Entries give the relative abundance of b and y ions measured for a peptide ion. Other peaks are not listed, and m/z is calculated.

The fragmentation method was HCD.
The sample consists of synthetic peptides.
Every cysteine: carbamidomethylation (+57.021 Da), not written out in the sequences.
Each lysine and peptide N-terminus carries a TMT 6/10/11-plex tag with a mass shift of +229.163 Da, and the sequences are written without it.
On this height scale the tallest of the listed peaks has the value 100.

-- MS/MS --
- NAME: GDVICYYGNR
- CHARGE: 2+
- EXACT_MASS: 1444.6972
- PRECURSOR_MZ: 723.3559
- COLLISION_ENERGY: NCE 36
mz:1271.5928 relInt:22 id:b9+ | mz:1159.5200 relInt:11 id:y9+ | mz:1157.5498 relInt:13 id:b8+ | mz:1100.5284 relInt:21 id:b7+
mz:1044.4932 relInt:76 id:y8+ | mz:945.4247 relInt:25 id:y7+ | mz:937.4651 relInt:53 id:b6+ | mz:832.3406 relInt:32 id:y6+
mz:774.4017 relInt:85 id:b5+ | mz:672.3100 relInt:16 id:y5+ | mz:614.3711 relInt:72 id:b4+ | mz:509.2467 relInt:14 id:y4+
mz:501.2870 relInt:61 id:b3+ | mz:402.2186 relInt:100 id:b2+ | mz:346.1833 relInt:15 id:y3+ | mz:287.1917 relInt:12 id:b1+
mz:175.1190 relInt:58 id:y1+

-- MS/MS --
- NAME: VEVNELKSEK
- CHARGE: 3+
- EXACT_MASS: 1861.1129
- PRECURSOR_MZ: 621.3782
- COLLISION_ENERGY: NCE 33
mz:949.6083 relInt:4 id:y4+ | mz:913.5192 relInt:12 id:b6+ | mz:800.4351 relInt:40 id:b5+ | mz:767.4481 relInt:100 id:y9++
mz:743.9295 relInt:36 id:b9++ | mz:702.9268 relInt:64 id:y8++ | mz:679.4082 relInt:8 id:b8++ | mz:671.3926 relInt:16 id:b4+
mz:653.3926 relInt:44 id:y7++ | mz:635.8922 relInt:80 id:b7++ | mz:596.3711 relInt:16 id:y6++ | mz:592.3503 relInt:56 id:y3+
mz:557.3496 relInt:16 id:b3+ | mz:531.8498 relInt:100 id:y5++ | mz:505.3183 relInt:12 id:y2+ | mz:475.3078 relInt:32 id:y4++
mz:458.2812 relInt:60 id:b2+ | mz:376.2757 relInt:48 id:y1+ | mz:329.2386 relInt:64 id:b1+

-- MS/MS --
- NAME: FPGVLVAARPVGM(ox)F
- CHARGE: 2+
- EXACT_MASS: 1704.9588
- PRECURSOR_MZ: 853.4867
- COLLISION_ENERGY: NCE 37
mz:1329.7347 relInt:10 id:y13+ | mz:1232.6820 relInt:1 id:y12+ | mz:1076.5922 relInt:2 id:y10+ | mz:984.6080 relInt:3 id:b8+
mz:963.5081 relInt:3 id:y9+ | mz:913.5709 relInt:4 id:b7+ | mz:864.4396 relInt:3 id:y8+ | mz:842.5338 relInt:7 id:b6+
mz:793.4025 relInt:2 id:y7+ | mz:770.9472 relInt:2 id:b13++ | mz:743.4653 relInt:12 id:b5+ | mz:697.4295 relInt:2 id:b12++
mz:668.9188 relInt:1 id:b11++ | mz:630.3813 relInt:10 id:b4+ | mz:570.8582 relInt:11 id:b9++ | mz:566.2643 relInt:5 id:y5+
mz:531.3129 relInt:6 id:b3+ | mz:474.2914 relInt:2 id:b2+ | mz:377.2386 relInt:100 id:b1+ | mz:370.1431 relInt:1 id:y3+
mz:166.0863 relInt:1 id:y1+

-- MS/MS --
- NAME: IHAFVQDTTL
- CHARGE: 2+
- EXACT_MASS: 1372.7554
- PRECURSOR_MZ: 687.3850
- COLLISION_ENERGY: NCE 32
mz:1141.6204 relInt:3 id:b8+ | mz:1040.5726 relInt:15 id:b7+ | mz:925.5457 relInt:15 id:b6+ | mz:797.4871 relInt:53 id:b5+
mz:698.4187 relInt:54 id:b4+ | mz:621.8376 relInt:4 id:b9++ | mz:577.2828 relInt:4 id:y5+ | mz:571.3138 relInt:22 id:b8++
mz:551.3503 relInt:36 id:b3+ | mz:520.7900 relInt:100 id:b7++ | mz:480.3132 relInt:20 id:b2+ | mz:463.2765 relInt:46 id:b6++
mz:399.2472 relInt:39 id:b5++ | mz:343.2543 relInt:13 id:b1+ | mz:334.1973 relInt:3 id:y3+ | mz:233.1496 relInt:27 id:y2+
mz:132.1019 relInt:3 id:y1+

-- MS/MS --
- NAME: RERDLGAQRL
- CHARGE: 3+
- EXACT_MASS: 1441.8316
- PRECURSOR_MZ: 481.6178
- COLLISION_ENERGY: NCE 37
mz:772.4312 relInt:33 id:y7+ | mz:657.4042 relInt:88 id:y6+ | mz:578.3253 relInt:73 id:b8++ | mz:544.3202 relInt:100 id:y5+
mz:529.2911 relInt:13 id:y9++ | mz:515.3139 relInt:15 id:b2+ | mz:514.2960 relInt:36 id:b7++ | mz:487.2987 relInt:12 id:y4+
mz:464.7698 relInt:31 id:y8++ | mz:416.2616 relInt:13 id:y3+ | mz:393.7246 relInt:57 id:b4++ | mz:386.2713 relInt:19 id:b1+
mz:336.2112 relInt:63 id:b3++ | mz:288.2030 relInt:8 id:y2+ | mz:132.1019 relInt:13 id:y1+

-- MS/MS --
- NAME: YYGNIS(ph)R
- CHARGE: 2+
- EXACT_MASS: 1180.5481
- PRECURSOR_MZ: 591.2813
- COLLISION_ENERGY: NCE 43
mz:840.4453 relInt:5 id:b5+ | mz:727.3613 relInt:90 id:b4+ | mz:613.3184 relInt:65 id:b3+ | mz:556.2969 relInt:49 id:b2+
mz:393.2336 relInt:100 id:b1+ | mz:175.1190 relInt:64 id:y1+

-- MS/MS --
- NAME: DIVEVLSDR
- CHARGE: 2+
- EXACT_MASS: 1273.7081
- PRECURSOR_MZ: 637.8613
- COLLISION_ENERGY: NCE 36
mz:1100.6036 relInt:25 id:b8+ | mz:985.5767 relInt:5 id:b7+ | mz:930.5255 relInt:33 id:y8+ | mz:898.5447 relInt:19 id:b6+
mz:817.4414 relInt:19 id:y7+ | mz:785.4606 relInt:55 id:b5+ | mz:718.3730 relInt:11 id:y6+ | mz:686.3922 relInt:80 id:b4+
mz:589.3304 relInt:26 id:y5+ | mz:557.3496 relInt:28 id:b3+ | mz:490.2620 relInt:7 id:y4+ | mz:458.2812 relInt:31 id:b2+
mz:377.1779 relInt:6 id:y3+ | mz:345.1971 relInt:52 id:b1+ | mz:290.1459 relInt:5 id:y2+ | mz:175.1190 relInt:100 id:y1+

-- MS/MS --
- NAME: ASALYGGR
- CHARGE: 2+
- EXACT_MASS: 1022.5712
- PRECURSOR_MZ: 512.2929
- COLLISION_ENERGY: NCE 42
mz:792.4453 relInt:15 id:b6+ | mz:735.4238 relInt:19 id:b5+ | mz:723.3784 relInt:26 id:y7+ | mz:636.3464 relInt:11 id:y6+
mz:572.3605 relInt:100 id:b4+ | mz:565.3093 relInt:8 id:y5+ | mz:459.2765 relInt:99 id:b3+ | mz:452.2252 relInt:14 id:y4+
mz:388.2393 relInt:31 id:b2+ | mz:301.2073 relInt:21 id:b1+ | mz:289.1619 relInt:11 id:y3+ | mz:232.1404 relInt:7 id:y2+
mz:175.1190 relInt:88 id:y1+